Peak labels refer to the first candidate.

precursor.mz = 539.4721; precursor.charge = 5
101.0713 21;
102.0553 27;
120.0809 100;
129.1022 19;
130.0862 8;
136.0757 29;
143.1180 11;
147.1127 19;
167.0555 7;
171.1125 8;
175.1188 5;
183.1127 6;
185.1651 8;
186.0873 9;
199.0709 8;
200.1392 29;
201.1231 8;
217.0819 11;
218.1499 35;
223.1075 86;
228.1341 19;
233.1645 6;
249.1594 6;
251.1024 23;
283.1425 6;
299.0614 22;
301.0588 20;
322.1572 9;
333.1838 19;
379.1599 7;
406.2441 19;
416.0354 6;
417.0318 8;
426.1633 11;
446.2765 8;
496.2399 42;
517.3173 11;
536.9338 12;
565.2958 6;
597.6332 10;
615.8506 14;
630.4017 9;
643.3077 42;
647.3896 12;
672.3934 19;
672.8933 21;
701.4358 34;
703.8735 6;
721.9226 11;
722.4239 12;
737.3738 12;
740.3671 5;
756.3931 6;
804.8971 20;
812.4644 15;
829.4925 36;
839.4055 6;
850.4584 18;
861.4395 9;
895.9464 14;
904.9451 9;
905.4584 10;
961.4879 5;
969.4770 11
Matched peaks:
* 102.0553 = imm(E)
* 120.0809 = imm(F)
* 129.1022 = y1-H2O
* 130.0862 = y1-NH3
* 136.0757 = imm(Y)
* 147.1127 = y1
* 200.1392 = a2
* 201.1231 = y2-NH3
* 218.1499 = y2
* 228.1341 = b2
* 322.1572 = y5^2+
* 426.1633 = internal-FYD
* 496.2399 = y4
* 536.9338 = b14^3+
* 643.3077 = y5
* 756.3931 = y6
* 804.8971 = b14^2+
* 861.4395 = b15^2+
* 895.9464 = b16-H2O^2+
* 969.4770 = b17^2+
Peptide candidates:
  INGKDSIEKEHVEEISELFYDAK	0.90
Calculated mass: 2692.3232 Da | Matched intensity: 43% | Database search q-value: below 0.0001 | Protein: RuvB-like 1 (Ruvbl1, P60122) | Protein positions: 419-441 | Protein's organism: Mus musculus | Order taken from the database: I1-N2, G3-E14, S16-E17, Y20-D21

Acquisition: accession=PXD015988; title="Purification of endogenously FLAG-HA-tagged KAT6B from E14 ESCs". The sample analysed here came from Mus musculus. Recorded for this sample: strain: E14 embryonic stem cells; material: nuclear extract; genotype: endogenous N-terminal FLAG-HA-tagged Kat6b; treatment: FLAG affinity purification, bait KAT6B; extract: anti-FLAG pull-down eluate, in-gel trypsin digest. The peptides result from digestion with trypsin. Run on Orbitrap Fusion Lumos, fragmented with HCD.